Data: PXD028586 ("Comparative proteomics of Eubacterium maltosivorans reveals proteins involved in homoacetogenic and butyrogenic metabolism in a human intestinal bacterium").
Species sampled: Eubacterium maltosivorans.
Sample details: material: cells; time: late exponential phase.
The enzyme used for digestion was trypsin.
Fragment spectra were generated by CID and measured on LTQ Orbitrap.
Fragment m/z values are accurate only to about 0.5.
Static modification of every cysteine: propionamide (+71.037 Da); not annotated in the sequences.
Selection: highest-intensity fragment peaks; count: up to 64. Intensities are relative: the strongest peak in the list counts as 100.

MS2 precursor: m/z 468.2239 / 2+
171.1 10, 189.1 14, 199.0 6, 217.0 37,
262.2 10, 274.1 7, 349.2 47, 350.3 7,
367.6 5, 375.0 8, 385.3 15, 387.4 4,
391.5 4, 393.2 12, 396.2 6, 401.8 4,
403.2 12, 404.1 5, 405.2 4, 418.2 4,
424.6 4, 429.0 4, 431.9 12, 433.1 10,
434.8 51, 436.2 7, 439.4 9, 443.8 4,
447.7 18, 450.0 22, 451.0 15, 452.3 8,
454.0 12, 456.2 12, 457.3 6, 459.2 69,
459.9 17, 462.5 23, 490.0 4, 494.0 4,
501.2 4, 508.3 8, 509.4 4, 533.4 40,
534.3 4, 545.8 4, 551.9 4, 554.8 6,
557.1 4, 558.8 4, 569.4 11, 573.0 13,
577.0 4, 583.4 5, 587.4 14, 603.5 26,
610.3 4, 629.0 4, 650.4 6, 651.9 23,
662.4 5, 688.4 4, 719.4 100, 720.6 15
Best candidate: SEGEALSSR
How sure: confident
Molecular formula: C36H62N12O17
Theoretical neutral mass: 934.4356 Da
Matched intensity: 51%
Bond coverage: 6 of 8
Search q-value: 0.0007
Protein: Rad50/SbcC-type AAA domain-containing protein (CPZ25_017125, A0A4V1GME2)
Protein positions: 273-281
Species: Eubacterium maltosivorans
Measured neutral mass: 934.433 Da
Residues whose order the peaks leave open: S1-E2, S8-R9
Assigned peaks:
171.1 10 <none>, 189.1 14 <a2>, 199.0 6 <b2-H2O>, 217.0 37 <b2>,
262.2 10 <y2>, 274.1 7 <b3>, 349.2 47 <y3>, 350.3 7 <y3+i>,
367.6 5 <none>, 375.0 8 <none>, 385.3 15 <b4-H2O>, 387.4 4 <none>,
391.5 4 <none>, 393.2 12 <none>, 396.2 6 <none>, 401.8 4 <none>,
403.2 12 <b4>, 404.1 5 <none>, 405.2 4 <none>, 418.2 4 <none>,
424.6 4 <none>, 429.0 4 <none>, 431.9 12 <none>, 433.1 10 <none>,
434.8 51 <none>, 436.2 7 <none>, 439.4 9 <none>, 443.8 4 <none>,
447.7 18 <none>, 450.0 22 <none>, 451.0 15 <none>, 452.3 8 <none>,
454.0 12 <none>, 456.2 12 <b5-H2O>, 457.3 6 <none>, 459.2 69 <precursor-H2O²⁺>,
459.9 17 <none>, 462.5 23 <y4>, 490.0 4 <none>, 494.0 4 <none>,
501.2 4 <none>, 508.3 8 <none>, 509.4 4 <none>, 533.4 40 <y5>,
534.3 4 <y5+i>, 545.8 4 <none>, 551.9 4 <none>, 554.8 6 <none>,
557.1 4 <none>, 558.8 4 <none>, 569.4 11 <b6-H2O>, 573.0 13 <none>,
577.0 4 <none>, 583.4 5 <none>, 587.4 14 <b6>, 603.5 26 <none>,
610.3 4 <none>, 629.0 4 <none>, 650.4 6 <none>, 651.9 23 <none>,
662.4 5 <y6>, 688.4 4 <none>, 719.4 100 <y7>, 720.6 15 <none>